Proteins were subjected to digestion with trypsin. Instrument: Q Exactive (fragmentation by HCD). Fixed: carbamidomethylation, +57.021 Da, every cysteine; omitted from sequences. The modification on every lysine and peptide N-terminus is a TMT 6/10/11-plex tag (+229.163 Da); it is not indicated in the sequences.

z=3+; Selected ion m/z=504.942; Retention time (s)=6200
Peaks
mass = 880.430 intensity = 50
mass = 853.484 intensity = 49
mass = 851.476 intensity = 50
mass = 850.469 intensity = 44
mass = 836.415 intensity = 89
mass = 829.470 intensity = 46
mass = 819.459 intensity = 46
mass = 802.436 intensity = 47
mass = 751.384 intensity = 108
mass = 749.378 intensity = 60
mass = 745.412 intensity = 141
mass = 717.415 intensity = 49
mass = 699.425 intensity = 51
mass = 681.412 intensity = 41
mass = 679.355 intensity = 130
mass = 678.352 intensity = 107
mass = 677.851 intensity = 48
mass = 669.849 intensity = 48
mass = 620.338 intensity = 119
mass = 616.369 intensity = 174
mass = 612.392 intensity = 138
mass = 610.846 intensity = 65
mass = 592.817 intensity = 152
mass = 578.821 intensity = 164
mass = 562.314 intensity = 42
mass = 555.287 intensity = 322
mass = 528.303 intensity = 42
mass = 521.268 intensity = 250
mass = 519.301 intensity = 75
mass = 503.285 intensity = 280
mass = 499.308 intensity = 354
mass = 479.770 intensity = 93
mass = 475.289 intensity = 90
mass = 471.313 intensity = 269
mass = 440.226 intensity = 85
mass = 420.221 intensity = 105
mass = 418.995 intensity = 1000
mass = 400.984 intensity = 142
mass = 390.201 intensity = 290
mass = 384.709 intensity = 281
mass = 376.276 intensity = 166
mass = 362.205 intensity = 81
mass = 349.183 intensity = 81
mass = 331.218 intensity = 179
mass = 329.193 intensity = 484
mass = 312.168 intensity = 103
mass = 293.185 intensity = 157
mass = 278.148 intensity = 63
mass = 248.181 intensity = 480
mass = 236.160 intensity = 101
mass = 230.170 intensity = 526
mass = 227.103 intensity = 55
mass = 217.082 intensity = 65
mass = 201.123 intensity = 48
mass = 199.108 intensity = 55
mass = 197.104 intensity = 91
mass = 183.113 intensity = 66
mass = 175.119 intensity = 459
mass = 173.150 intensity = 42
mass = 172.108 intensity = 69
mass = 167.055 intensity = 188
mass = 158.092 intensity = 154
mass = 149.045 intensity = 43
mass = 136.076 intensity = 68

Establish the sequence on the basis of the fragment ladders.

A neutral mass of 1511.804 Da follows from the precursor at m/z 504.942 with charge 3+.

Take water plus a proton (19.018) as the start and read the y series from the C-terminus:
y1 175.119: +156.101 = R
y3 329.193: +154.074 = a gap that fits G + P (order open)
y5 555.287: +226.094 = a gap that fits E + P (order open)
Final y -> MH+: 957.52 = a gap (residues unknown)

With a proton (1.007) as the starting point, the b ladder from the N-terminus reads:
b1 390.201: +389.194 = C(+57.02) with the terminal +229.16
b2 503.285: +113.084 = L/I
b3 616.369: +113.084 = L/I
b4 745.412: +129.043 = E
b5 802.436: +57.024 = G

Given the precursor mass, the b ion at 802.436 and the y ion at 555.287 break bonds that are 156.10 apart: R

That gives CLLEGR<226.094><154.074>R; these steps do not settle the rest. L stands for leucine or isoleucine, which have the same mass.

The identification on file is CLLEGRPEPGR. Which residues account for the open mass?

PE accounts for the 226.094 gap (calc. 226.095).
PG accounts for the 154.074 gap (calc. 154.074).
Calculated mass 1511.808 Da; observed 1511.804 Da.

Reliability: 0.99
Annotated peaks:
  158.092 y1-NH3
  175.119 y1
  230.170 cleaved tag
  278.148 y5^2+
  312.168 y3-NH3
  329.193 y3
  362.205 a1
  384.709 y7^2+
  390.201 b1
  440.226 y4-H2O
  475.289 a2
  479.770 b6^2+
  503.285 b2
  555.287 y5
  562.314 y10^2+
  592.817 b8^2+
  616.369 b3
  669.849 b10^2+
  717.415 a4
  745.412 b4
  751.384 y7-NH3
  802.436 b5
  880.430 y8-NH3